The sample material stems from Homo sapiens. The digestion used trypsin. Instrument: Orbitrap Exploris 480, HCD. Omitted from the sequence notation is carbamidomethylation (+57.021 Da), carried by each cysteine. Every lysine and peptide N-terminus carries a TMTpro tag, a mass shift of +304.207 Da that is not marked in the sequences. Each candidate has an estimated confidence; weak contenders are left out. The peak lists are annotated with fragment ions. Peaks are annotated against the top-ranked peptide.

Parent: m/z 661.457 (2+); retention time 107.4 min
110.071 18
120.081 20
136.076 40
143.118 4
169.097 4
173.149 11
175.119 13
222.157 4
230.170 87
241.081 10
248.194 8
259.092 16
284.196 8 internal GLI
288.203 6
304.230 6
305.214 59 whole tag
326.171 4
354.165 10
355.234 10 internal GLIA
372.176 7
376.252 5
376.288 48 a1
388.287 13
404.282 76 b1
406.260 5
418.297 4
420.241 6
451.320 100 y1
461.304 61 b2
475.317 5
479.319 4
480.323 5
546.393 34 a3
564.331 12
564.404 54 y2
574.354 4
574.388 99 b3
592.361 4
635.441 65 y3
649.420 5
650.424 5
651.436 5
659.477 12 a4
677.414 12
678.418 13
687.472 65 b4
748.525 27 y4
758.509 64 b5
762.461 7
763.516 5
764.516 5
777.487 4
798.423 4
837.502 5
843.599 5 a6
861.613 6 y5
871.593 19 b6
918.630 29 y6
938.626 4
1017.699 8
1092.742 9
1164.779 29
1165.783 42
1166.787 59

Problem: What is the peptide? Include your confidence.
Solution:
1. VGLIALK, 99%

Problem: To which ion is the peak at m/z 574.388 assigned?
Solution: m/z 574.388 is assigned as b3, that is, the first 3 residues (VGL), charge 1+.

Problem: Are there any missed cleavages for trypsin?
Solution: No.

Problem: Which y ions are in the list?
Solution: y1, y2, y3, y4, y5 and y6.